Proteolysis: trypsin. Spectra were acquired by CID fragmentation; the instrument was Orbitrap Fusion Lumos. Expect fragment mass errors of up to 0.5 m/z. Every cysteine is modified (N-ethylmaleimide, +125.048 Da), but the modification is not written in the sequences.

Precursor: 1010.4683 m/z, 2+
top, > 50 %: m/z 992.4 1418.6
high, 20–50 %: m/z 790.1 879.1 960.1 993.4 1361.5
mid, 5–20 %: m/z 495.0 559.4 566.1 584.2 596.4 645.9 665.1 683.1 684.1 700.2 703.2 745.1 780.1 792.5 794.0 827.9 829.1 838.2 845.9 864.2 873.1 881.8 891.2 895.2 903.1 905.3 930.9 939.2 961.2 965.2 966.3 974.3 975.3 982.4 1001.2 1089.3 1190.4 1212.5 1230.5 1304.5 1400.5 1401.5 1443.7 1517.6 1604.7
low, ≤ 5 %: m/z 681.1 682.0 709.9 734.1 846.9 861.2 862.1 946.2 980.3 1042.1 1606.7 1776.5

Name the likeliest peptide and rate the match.
1. ASVSASVGGNTEGLSGSCSPK 99%

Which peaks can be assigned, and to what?
  584.2 b(7)-H2O
  681.1 y(13)²⁺
  703.2 y(6)
  709.9 y(14)²⁺
  790.1 y(7)
  838.2 y(17)²⁺
  881.8 y(18)²⁺
  960.1 y(9)
  961.2 y(9)+i
  975.3 y(20)²⁺
  1089.3 y(10)
  1190.4 y(11)
  1212.5 b(14)-H2O
  1230.5 b(14)
  1304.5 y(12)
  1361.5 y(13)
  1400.5 y(14)-H2O
  1418.6 y(14)
  1443.7 b(17)-H2O
  1517.6 y(15)
  1604.7 y(16)